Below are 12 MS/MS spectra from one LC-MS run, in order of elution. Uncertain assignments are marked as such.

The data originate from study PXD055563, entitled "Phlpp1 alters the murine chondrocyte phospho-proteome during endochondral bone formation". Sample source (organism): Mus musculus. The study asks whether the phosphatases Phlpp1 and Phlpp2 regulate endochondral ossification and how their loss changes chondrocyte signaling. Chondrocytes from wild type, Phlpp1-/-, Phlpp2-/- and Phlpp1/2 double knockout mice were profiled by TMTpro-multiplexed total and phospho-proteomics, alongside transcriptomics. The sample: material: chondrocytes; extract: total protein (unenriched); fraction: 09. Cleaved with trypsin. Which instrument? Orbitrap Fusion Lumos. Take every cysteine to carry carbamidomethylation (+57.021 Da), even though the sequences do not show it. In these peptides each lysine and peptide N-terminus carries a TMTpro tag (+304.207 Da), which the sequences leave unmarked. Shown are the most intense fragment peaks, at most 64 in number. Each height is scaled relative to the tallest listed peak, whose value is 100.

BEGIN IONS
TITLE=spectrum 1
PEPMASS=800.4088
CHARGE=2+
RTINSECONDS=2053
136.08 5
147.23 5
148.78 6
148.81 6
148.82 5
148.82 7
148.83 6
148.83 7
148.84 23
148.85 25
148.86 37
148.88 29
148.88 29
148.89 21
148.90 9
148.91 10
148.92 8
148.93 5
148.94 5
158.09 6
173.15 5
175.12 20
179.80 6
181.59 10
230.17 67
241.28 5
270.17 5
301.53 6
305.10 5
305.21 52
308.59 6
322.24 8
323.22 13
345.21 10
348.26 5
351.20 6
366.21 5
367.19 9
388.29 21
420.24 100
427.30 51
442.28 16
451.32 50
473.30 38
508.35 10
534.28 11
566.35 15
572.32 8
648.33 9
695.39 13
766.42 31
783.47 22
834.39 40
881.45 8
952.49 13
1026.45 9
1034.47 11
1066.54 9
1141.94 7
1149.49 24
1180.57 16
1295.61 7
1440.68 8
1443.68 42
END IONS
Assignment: N(deam)NNADAEDK [almost certain, 99%]
Species: Mus musculus
Order taken from the database: none
Annotation:
305.21 cleaved tag
420.24 b1
451.32 y1
534.28 b2
566.35 y2
648.33 b3
695.39 y3
766.42 y4
834.39 b5
881.45 y5
952.49 y6
1034.47 b7
1066.54 y7
1149.49 b8
1180.57 y8

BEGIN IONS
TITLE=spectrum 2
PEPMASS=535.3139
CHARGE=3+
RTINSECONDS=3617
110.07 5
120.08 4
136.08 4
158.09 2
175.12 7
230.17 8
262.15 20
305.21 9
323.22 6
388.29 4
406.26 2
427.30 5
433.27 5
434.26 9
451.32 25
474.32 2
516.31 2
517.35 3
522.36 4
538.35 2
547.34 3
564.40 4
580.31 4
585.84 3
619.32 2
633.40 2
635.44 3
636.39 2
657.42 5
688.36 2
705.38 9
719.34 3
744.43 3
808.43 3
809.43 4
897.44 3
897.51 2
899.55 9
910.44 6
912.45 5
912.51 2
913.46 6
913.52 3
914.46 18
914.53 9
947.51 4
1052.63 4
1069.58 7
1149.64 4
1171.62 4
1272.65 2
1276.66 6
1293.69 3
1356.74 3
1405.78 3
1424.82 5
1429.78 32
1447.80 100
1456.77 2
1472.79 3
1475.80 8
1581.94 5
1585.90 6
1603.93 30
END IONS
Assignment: ERDIEALK plus a sodium ion in place of a proton (+21.982 Da), site not determined [about even, 40%]
Annotation:
305.21 cleaved tag
406.26 a1
434.26 b1
451.32 y1
564.40 y2
585.84 y7++
635.44 y3
688.36 b3-NH3
705.38 b3
899.55 y5
1603.93 parent

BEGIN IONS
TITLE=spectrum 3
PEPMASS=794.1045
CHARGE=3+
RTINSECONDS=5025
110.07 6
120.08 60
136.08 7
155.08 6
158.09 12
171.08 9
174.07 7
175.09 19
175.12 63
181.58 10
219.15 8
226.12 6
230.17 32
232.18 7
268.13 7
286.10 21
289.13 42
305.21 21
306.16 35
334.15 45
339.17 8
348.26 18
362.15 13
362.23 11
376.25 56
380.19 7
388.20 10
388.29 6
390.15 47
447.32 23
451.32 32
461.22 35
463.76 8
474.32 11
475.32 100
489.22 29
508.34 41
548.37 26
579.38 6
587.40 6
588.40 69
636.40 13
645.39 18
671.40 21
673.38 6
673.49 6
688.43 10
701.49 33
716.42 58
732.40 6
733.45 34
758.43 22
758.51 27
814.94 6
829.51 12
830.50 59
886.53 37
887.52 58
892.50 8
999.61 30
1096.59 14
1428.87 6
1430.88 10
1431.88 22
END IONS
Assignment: GLP(ox)GAIGLP(ox)GDP(ox)GPASYGK [more likely than not, 70%]
Annotation:
136.08 immonium Y
226.12 int GPA
268.13 int P(ox)GP
286.10 int P(ox)GD
305.21 cleaved tag
339.17 int P(ox)GPA
362.23 b1
447.32 a2
451.32 y1
463.76 y6++
475.32 b2
508.34 y2
645.39 b4
671.40 y3
688.43 a5
716.42 b5
758.43 y4
829.51 b6
886.53 b7
999.61 b8
1096.59 y8

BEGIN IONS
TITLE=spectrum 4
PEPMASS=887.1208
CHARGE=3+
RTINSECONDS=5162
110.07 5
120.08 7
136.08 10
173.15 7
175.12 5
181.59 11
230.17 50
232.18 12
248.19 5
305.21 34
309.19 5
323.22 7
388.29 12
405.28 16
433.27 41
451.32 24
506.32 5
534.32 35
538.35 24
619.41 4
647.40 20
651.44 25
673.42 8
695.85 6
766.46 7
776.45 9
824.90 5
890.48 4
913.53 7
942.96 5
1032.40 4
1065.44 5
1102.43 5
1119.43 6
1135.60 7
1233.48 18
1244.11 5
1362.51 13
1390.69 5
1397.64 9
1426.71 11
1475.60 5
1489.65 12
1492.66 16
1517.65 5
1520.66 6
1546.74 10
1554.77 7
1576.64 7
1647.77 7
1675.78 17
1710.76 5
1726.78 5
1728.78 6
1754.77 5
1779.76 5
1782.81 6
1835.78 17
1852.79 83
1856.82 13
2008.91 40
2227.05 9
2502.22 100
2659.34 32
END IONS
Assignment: QTIENSQGAYQEAFDISK, carrying a sodium ion in place of a proton (+21.982 Da) at an undetermined site [highly likely, 90%]
Species: Mus musculus
Annotation:
120.08 immonium F
136.08 immonium Y
305.21 cleaved tag
405.28 a1
433.27 b1
451.32 y1
506.32 a2
534.32 b2
538.35 y2
619.41 a3
647.40 b3
651.44 y3
766.46 y4
776.45 b4
890.48 b5
913.53 y5
1135.60 y7
1426.71 y9
1554.77 y11
1675.78 b12
2008.91 b15
2659.34 parent

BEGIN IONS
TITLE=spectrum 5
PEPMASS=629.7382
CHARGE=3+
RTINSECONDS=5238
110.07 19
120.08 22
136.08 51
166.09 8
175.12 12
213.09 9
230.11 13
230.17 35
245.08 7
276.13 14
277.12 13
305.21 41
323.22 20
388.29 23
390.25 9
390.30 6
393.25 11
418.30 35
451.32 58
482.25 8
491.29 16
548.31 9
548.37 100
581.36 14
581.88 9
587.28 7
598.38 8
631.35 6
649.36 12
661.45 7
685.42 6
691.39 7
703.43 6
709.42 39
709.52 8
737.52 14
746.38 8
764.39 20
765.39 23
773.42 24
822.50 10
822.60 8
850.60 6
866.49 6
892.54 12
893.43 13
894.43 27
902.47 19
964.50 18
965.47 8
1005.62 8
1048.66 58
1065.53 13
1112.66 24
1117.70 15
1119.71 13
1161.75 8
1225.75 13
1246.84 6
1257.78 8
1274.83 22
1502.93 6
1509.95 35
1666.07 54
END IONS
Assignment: KLM(ox)DLLPK with an M+1 precursor [almost certain, 99%]
Species: Mus musculus
Order taken from the database: M3-D4
Annotation:
305.21 cleaved tag
451.32 y1
548.37 y2
661.45 y3
709.52 a1
737.52 b1
822.60 a2
850.60 b2
1048.66 b4-CH4SO
1112.66 b4
1161.75 b5-CH4SO
1225.75 b5
1274.83 b6-CH4SO

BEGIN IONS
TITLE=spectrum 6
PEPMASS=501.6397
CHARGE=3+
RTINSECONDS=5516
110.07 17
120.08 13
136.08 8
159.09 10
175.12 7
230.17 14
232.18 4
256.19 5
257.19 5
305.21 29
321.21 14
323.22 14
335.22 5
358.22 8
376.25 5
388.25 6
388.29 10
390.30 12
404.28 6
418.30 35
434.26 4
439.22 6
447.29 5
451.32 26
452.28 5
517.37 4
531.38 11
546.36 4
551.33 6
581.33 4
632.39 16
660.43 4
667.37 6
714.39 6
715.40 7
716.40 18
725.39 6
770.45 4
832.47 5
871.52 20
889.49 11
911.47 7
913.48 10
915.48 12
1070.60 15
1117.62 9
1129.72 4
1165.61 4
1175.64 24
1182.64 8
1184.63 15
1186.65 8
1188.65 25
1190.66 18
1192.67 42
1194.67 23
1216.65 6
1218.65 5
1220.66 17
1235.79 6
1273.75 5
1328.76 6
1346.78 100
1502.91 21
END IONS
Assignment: IVDVIGEK and a sodium ion in place of a proton (+21.982 Da), position not fixed by the fragments [less likely, 30%]
Annotation:
305.21 cleaved tag
390.30 a1
418.30 b1
451.32 y1
517.37 b2
632.39 b3
871.52 y5
1502.91 parent

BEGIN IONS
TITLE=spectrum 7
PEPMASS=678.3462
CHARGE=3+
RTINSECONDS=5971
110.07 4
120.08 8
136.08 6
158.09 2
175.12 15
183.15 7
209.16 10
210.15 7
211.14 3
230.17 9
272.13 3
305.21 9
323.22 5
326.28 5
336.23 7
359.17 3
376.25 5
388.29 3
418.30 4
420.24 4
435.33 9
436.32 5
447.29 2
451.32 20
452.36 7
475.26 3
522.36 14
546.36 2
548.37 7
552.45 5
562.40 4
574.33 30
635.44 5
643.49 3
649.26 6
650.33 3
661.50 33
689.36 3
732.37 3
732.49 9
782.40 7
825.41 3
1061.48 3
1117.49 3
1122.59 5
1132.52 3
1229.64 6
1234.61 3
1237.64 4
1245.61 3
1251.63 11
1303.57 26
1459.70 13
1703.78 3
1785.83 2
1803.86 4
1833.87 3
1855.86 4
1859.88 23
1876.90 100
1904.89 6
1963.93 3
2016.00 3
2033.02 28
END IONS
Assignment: GFGTDEQAIVDVVSNR and a sodium ion in place of a proton (+21.982 Da), position not fixed by the fragments [highly likely, 90%]
Species: Mus musculus
Annotation:
120.08 immonium F
158.09 y1-NH3
175.12 y1
272.13 y2-NH3
305.21 cleaved tag
359.17 y3-NH3
475.26 y4
574.33 y5
689.36 y6
782.40 b5
1061.48 b7
1132.52 b8
1245.61 b9
1251.63 y11
1459.70 b11
2033.02 parent

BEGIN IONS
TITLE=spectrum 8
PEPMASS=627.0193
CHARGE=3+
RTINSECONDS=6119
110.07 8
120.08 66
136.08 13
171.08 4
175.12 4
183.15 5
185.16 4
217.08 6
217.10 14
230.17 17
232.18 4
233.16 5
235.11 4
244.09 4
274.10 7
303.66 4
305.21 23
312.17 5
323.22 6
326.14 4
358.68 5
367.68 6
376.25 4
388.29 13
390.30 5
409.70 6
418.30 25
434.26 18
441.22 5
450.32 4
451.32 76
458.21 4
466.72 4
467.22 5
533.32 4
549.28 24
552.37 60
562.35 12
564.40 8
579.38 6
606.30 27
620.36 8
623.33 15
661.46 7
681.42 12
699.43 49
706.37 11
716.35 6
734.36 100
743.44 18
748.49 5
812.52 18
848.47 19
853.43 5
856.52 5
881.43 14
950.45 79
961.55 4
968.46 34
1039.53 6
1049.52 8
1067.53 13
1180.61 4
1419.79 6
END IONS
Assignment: Q(deam)DGQFSVLFTK [almost certain, 99%]
Species: Bos taurus
Order taken from the database: none
Annotation:
120.08 immonium F
217.10 int FS-H2O
235.11 int FS
305.21 cleaved tag
434.26 b1
451.32 y1
549.28 b2
552.37 y2
606.30 b3
681.42 y3-H2O
699.43 y3
706.37 a4
716.35 b4-H2O
734.36 b4
812.52 y4
853.43 a5
881.43 b5
950.45 b6-H2O
968.46 b6
1039.53 a7
1049.52 b7-H2O
1067.53 b7
1180.61 b8

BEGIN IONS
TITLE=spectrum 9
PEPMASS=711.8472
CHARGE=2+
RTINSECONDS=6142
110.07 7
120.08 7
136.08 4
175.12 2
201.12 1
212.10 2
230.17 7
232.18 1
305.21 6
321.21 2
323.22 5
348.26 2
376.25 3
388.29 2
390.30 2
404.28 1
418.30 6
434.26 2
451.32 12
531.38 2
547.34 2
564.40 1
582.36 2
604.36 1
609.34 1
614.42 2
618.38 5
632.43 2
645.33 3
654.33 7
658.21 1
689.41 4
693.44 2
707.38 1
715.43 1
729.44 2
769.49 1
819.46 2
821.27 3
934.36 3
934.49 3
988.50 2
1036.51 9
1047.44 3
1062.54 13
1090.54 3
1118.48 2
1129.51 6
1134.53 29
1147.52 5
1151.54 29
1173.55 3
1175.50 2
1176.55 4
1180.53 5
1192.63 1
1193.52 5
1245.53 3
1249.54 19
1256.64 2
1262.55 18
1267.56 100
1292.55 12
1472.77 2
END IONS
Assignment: ALLYLCGGDD plus a sodium ion in place of a proton (+21.982 Da), site not determined [about even, 40%]
Annotation:
136.08 immonium Y
305.21 cleaved tag
348.26 a1
376.25 b1
658.21 y6
821.27 y7
934.36 y8
1047.44 y9

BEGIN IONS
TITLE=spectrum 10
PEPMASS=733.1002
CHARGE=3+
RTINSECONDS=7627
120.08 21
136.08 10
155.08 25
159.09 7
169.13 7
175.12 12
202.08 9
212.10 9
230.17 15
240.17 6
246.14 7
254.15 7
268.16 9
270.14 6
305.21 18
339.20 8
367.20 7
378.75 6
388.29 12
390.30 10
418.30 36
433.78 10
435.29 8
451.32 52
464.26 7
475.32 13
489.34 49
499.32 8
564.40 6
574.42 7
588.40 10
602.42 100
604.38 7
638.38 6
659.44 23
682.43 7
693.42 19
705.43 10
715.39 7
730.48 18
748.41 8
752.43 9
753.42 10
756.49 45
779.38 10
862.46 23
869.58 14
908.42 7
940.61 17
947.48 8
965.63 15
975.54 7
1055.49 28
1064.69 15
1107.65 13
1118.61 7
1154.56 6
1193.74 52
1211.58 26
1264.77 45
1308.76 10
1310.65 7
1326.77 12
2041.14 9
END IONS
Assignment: IAIPGLAGAGNSVLLVSNLN [highly likely, 90%]
Species: Mus musculus
Order taken from the database: P4-G5, G8-S12, V13-N18, L19-N20
Annotation:
246.14 y2
268.16 int IPG
305.21 cleaved tag
339.20 int AIPG
390.30 a1
418.30 b1
489.34 b2
574.42 a3
602.42 b3
756.49 b5
869.58 b6
940.61 b7
1308.76 b12-H2O
1326.77 b12

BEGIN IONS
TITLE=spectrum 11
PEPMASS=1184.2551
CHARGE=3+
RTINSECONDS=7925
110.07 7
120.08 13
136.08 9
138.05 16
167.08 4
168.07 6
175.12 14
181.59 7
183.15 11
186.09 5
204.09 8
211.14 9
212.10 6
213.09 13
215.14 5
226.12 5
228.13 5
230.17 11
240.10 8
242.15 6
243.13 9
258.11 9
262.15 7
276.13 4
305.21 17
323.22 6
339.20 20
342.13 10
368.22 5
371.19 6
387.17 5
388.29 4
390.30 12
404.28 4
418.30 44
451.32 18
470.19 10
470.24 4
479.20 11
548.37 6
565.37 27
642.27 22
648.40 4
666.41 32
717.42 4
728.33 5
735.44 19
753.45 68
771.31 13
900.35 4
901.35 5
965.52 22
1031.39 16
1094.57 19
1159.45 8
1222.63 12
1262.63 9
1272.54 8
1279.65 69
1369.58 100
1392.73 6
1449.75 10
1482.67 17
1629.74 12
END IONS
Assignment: LFTSPDEQGLGVLEQFLPLQMEEYGCSR with an M+3 precursor [almost certain, 99%]
Species: Mus musculus
Order taken from the database: P5-D6, V12-Q15, G25-C26
Annotation:
120.08 immonium F
136.08 immonium Y
175.12 y1
183.15 int LP-CO
186.09 int QG
211.14 int LP
213.09 int PD
215.14 int LE-CO
228.13 int GLG
240.10 int EQ-H2O
242.15 int LQ
243.13 int LE
258.11 int EQ
262.15 y2
276.13 int QF
305.21 cleaved tag
339.20 int PLQ
342.13 int PDE
371.19 int LEQ
390.30 a1
418.30 b1
470.19 int PDEQ
470.24 int PLQM
479.20 y4
565.37 b2
642.27 y5
648.40 b3-H2O
666.41 b3
728.33 int PLQMEE
735.44 b4-H2O
753.45 b4
771.31 y6
900.35 y7
901.35 y7 M+1
965.52 b6
1031.39 y8
1094.57 b7
1159.45 y9
1222.63 b8
1272.54 y10
1279.65 b9
1369.58 y11
1392.73 b10
1449.75 b11
1482.67 y12
1629.74 y13

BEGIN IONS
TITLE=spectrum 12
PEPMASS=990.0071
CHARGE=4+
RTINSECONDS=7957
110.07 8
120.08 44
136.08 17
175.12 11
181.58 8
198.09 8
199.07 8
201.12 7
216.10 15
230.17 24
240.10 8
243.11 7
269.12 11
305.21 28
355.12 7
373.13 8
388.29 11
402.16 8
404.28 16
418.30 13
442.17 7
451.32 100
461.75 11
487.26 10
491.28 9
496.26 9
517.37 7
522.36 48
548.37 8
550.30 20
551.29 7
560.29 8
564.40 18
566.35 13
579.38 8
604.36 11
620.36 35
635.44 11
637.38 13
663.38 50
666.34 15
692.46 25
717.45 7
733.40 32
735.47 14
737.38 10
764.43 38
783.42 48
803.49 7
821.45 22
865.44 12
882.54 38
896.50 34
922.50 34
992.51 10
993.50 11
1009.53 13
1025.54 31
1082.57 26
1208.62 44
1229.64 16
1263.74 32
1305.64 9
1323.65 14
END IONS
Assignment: LSDYLEGFQEDLNTTFNQLAQSTSEQGLAK with an M+1 precursor [highly likely, 85%]
Species: Mus musculus
Order taken from the database: S2-D3, Q9-Q26
Annotation:
120.08 immonium F
136.08 immonium Y
305.21 cleaved tag
355.12 int QED-H2O
373.13 int QED
402.16 int SEQG
418.30 b1
451.32 y1
522.36 y2
620.36 b3
635.44 y3
692.46 y4
783.42 b4
803.49 y5-NH3
896.50 b5
1025.54 b6
1082.57 b7
1229.64 b8